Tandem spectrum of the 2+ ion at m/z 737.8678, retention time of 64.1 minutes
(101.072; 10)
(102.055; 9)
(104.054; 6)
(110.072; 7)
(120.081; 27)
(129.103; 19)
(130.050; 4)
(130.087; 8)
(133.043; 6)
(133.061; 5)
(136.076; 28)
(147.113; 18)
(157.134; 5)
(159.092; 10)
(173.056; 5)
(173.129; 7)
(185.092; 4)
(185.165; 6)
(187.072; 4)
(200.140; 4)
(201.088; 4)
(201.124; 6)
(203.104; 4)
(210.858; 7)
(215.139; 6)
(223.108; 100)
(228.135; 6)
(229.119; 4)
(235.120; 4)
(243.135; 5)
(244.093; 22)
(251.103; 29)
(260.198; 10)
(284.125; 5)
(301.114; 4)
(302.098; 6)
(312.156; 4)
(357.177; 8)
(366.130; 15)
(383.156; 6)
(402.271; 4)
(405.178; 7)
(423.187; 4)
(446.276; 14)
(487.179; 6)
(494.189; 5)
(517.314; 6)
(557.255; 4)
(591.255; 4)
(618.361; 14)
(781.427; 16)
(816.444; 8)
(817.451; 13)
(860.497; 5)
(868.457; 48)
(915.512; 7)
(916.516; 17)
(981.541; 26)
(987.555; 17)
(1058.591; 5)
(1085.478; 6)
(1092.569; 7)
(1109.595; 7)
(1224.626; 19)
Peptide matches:
1. SYDQLSYTAWLK - confident
Modified residues: none
Formula: C69H99N15O21
Mass error: +4.8 ppm
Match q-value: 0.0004
Protein match: Deleted in malignant brain tumors 1 protein-like isoform X1 (LOC116301326, A0A6P8IHM4)
Fragment assignments:
* 101.072 = imm. Q
* 129.103 = y1-H2O
* 130.087 = y1-NH3
* 136.076 = imm. Y
* 147.113 = y1
* 159.092 = imm. W
* 173.129 = int(LS-CO)
* 201.124 = int(LS)
* 223.108 = a2
* 244.093 = int(DQ)
* 251.103 = b2
* 260.198 = y2
* 357.177 = int(DQL)
* 366.130 = b3
* 423.187 = int(SYTA)
* 446.276 = y3
* 494.189 = b4
* 517.314 = y4
* 618.361 = y5
* 781.427 = y6
* 868.457 = y7
* 981.541 = y8
* 1092.569 = y9-NH3
* 1109.595 = y9
* 1224.626 = y10

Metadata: The sample was sourced from Actinia fragacea. Recorded for this sample: extract: SDT buffer protein extract, trypsin digest. Proteins were cut into peptides with trypsin. These are HCD spectra acquired on Q Exactive HF.